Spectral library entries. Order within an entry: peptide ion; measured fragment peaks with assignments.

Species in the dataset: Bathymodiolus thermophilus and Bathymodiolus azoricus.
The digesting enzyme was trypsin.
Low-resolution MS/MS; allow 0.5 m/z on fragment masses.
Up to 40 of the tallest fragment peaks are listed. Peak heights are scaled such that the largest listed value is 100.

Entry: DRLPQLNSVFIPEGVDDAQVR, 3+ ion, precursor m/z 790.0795
543.36; 100 <y10++>
544.32; 7
577.13; 9
577.94; 8
585.99; 29 <b10++>
600.04; 11 <y11++>
628.65; 11
633.65; 26 <b11-H2O++>
634.34; 11
642.56; 95 <b11++>
643.39; 11
673.61; 7 <y12++>
680.70; 11
703.38; 8 <y6>
723.02; 8 <y13++>
729.51; 9
762.20; 7
767.03; 8
769.13; 7
772.56; 17
778.52; 8
781.68; 6
802.42; 7 <y7>
833.58; 10 <b15++>
834.52; 8
859.50; 13 <y8>
860.52; 11
984.25; 12 <b18++>
1023.51; 8 <b9>
1048.22; 13 <b19++>
1085.53; 88 <y10>
1086.51; 51 <y10 M+1>
1087.48; 13
1097.71; 12 <b20++>
1111.49; 7
1170.66; 13 <b10>
1171.67; 9 <b10 M+1>
1283.69; 28 <b11>
1284.71; 26 <b11 M+1>
1285.68; 10
Certainty: 99%

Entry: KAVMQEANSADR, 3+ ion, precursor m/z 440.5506
215.82; 11 <b4++>
290.39; 15
308.30; 13
344.41; 11 <b6++>
356.91; 11
361.20; 39 <y3>
362.46; 19
365.82; 16
369.42; 17
379.87; 83 <b7++>
396.07; 22
403.94; 12
409.43; 19
417.43; 11
422.50; 27
423.24; 20
428.04; 25
428.97; 100
429.74; 31
430.53; 25
431.60; 35
432.34; 31
434.10; 16
434.71; 27 <precursor-H2O+++>
448.23; 34 <y4>
462.81; 16
480.36; 30 <b9++>
507.03; 18
511.25; 13 <y9++>
544.36; 23
545.31; 22
558.34; 12 <b5>
562.32; 54 <y5>
563.34; 16 <y5 M+1>
575.92; 27
587.48; 17
588.53; 15
633.45; 11 <y6>
687.48; 50 <b6>
688.48; 12 <b6 M+1>
Certainty: 99%